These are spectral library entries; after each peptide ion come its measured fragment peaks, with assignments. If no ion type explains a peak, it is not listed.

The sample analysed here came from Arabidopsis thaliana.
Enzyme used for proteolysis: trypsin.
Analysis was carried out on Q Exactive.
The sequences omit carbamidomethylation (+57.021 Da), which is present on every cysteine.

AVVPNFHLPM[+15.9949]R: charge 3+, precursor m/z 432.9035
120.082[373] imm(F)|143.119[1000] a(2)|171.114[522] b(2)|175.120[178] y(1)|303.179[75] y(5)-CH4SO++
335.181[86] y(5)++|355.211[339] y(3)-CH4SO|359.173[112] internal PNF|399.178[58] internal NFH|408.714[55] y(6)++
419.210[301] y(3)|465.738[90] y(7)++|468.295[223] y(4)-CH4SO|482.266[395] y(8)-CH4SO++|496.233[128] internal PNFH
505.754[32] y(8)-NH3++|512.265[30] internal NFHL|514.265[363] y(8)++|532.296[202] y(4)|605.355[305] y(5)-CH4SO
609.321[135] internal PNFHL|669.355[164] y(5)|752.424[242] y(6)-CH4SO|816.418[86] y(6)|866.467[177] y(7)-CH4SO
930.461[70] y(7)|963.529[34] y(8)-CH4SO
How sure: very strong

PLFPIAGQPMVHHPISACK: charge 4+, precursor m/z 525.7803
120.082[214] imm(F)|129.067[260] internal AG|129.103[278] y(1)-H2O|130.087[158] y(1)-NH3|133.044[104] imm(C(cam))
147.114[208] y(1)|173.130[338] internal IS-CO|183.150[671] a(2)|186.088[229] internal GQ|201.107[158] internal PM-CO
201.125[90] internal IS|211.145[628] b(2)|229.102[269] internal PM|235.121[283] internal HP|237.137[91] internal VH
275.126[159] internal HH|282.183[138] internal PIA|307.145[292] y(2)|338.180[122] y(6)++|358.215[467] b(3)
378.182[104] y(3)|406.711[103] y(7)++|426.212[116] y(11)+++|429.250[87] internal FPIA|455.268[417] b(4)
465.219[485] y(4)|475.241[99] y(8)++|540.357[144] a(5)|568.353[455] b(5)|578.304[121] y(5)
590.294[153] y(10)++|602.291[314] internal PMVHH|638.821[727] y(11)++|675.353[1000] y(6)|694.340[89] y(12)-NH3++
696.419[78] b(7)|766.885[84] y(14)++|794.406[184] y(7)-H2O|812.415[380] y(7)|949.474[222] y(8)
1048.545[79] y(9)
How sure: very strong